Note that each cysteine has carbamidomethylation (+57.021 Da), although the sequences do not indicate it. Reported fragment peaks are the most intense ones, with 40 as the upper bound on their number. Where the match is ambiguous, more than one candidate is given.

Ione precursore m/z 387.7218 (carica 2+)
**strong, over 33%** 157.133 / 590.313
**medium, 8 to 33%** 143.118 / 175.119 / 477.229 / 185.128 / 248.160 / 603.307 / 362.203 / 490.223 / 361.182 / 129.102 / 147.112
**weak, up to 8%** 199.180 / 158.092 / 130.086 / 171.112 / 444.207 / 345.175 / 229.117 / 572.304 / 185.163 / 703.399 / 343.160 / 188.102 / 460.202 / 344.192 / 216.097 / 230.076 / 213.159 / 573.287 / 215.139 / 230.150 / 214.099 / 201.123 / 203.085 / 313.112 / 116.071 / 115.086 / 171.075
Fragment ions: 147.112 = y1 +K, 248.160 = y2 +T, 362.203 = y3 +N, 477.229 = y4 +D, 590.313 = y5 +L, 703.399 = y6 +L, 185.128 = b2 +AL, 129.102 = y1-H2O, 130.086 = y1-NH3, 230.150 = y2-H2O, 344.192 = y3-H2O, 345.175 = y3-NH3, 460.202 = y4-NH3, 572.304 = y5-H2O, 573.287 = y5-NH3, 157.133 = a2, 188.102 = int(NT-CO), 201.123 = int(LD-CO), 216.097 = int(NT), 229.117 = int(LD), 230.076 = int(DN), 343.160 = int(LDN), 444.207 = int(LDNT)
Proposed sequence: ALLDNTK
Reliability: 0.99
Other contenders: n/a
PTMs: none
Theoretical neutral mass: 773.4283 Da
Matched intensity: 67%
Backbone bonds with an ion: 6 of 6
Protein: Stalled ribosome sensor GCN1 (GCN1, Q92616)
Taxon: Homo sapiens
Observed mass: 773.429 Da
Stretches of unproven order: none

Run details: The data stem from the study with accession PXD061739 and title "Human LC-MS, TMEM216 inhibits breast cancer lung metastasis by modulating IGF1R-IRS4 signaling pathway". Sample species: Homo sapiens. Conditions of this sample: strain: 293FT; material: cells; genotype: Flag-TMEM216 expression; treatment: Flag pull-down, bait TMEM216; extract: anti-Flag affinity eluate, SDS-PAGE gel band. The protein sample was treated with trypsin for digestion. These are HCD spectra acquired on Q Exactive.